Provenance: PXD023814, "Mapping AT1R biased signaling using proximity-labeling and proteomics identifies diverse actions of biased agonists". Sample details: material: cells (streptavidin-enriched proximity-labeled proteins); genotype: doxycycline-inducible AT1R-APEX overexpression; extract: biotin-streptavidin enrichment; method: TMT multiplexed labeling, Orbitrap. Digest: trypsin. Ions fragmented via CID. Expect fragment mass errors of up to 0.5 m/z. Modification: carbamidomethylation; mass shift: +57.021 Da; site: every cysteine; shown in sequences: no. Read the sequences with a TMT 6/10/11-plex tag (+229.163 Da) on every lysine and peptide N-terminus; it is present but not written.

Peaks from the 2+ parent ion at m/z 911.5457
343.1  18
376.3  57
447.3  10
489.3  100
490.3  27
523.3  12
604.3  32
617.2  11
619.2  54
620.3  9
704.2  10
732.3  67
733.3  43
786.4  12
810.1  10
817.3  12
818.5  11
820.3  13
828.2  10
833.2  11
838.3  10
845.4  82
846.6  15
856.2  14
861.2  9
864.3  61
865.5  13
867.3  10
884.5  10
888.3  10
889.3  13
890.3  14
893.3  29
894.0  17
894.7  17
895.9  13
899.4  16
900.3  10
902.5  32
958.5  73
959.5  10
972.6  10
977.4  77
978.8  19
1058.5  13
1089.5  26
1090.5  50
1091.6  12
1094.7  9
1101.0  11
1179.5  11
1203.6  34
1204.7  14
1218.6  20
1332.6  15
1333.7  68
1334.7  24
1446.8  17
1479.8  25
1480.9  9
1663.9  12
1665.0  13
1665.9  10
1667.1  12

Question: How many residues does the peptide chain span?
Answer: Residue count: 11.

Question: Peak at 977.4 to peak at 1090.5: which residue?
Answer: Here the gap is 113.1, a match for leucine or isoleucine (L/I) with its residue mass of 113.1.

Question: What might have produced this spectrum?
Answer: LFELILMEDIK
ID confidence: confident, 99%

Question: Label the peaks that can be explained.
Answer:
ion	m/z
b1	343.1
y1	376.3
y2 or y6 2+	489.3
y3	604.3
b3	619.2
b3 13C	620.3
b4	732.3
b5	845.4
b5 13C	846.6
y5	864.3
y5 13C	865.5
prec-H2O 2+	902.5
b6	958.5
y6	977.4
b7	1089.5
y7	1090.5
y7 13C	1091.6
y8	1203.6
y8 13C	1204.7
b8	1218.6
y9	1332.6
b9	1333.7
b9 13C	1334.7
b10	1446.8
y10	1479.8
y10 13C	1480.9

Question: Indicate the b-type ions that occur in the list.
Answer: b1, b3, b4, b5, b6, b7, b8, b9 and b10.

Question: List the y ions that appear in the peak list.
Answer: y1, y3, y5, y6, y7, y8, y9 and y10.

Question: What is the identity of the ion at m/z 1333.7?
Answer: m/z 1333.7 is identified as b9, representing the first 9 residues (LFELILMED), charge 1+.